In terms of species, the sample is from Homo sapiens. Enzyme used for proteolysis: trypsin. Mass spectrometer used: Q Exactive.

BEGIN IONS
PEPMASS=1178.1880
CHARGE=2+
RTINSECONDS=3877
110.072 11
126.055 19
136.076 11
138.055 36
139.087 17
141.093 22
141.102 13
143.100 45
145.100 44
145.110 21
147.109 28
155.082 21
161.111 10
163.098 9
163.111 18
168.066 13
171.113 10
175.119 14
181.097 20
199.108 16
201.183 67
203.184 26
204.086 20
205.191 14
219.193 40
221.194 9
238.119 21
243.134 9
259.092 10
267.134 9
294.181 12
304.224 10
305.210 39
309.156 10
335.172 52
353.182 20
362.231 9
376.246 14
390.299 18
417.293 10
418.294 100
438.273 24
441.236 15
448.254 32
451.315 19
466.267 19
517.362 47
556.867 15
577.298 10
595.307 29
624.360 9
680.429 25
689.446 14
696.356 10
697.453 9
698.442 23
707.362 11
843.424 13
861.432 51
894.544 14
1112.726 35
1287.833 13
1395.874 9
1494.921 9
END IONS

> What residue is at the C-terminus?
That is phenylalanine (F).

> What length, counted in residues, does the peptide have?
Peptide length = 16 residues.

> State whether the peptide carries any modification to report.
Yes, it carries an iTRAQ 8-plex tag on the N-terminus and an iTRAQ 8-plex tag on K4.

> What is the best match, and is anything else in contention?
#1 [+304.2054]-IVYK[+304.2054]PVSVPGPTLETF	confident

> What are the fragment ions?
136.076	immonium Y
267.134	y2
305.210	whole tag
353.182	internal PGPT
390.299	a1
418.294	b1
441.236	internal PTLE
466.267	internal PGPTL
517.362	b2
595.307	internal PGPTLE
680.429	b3
707.362	y6
843.424	y8-H2O
861.432	y8
1112.726	b4
1395.874	b7
1494.921	b8

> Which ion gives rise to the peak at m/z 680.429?
The ion observed at m/z 680.429 is b3. It represents the first 3 residues (IVY), charge 1+.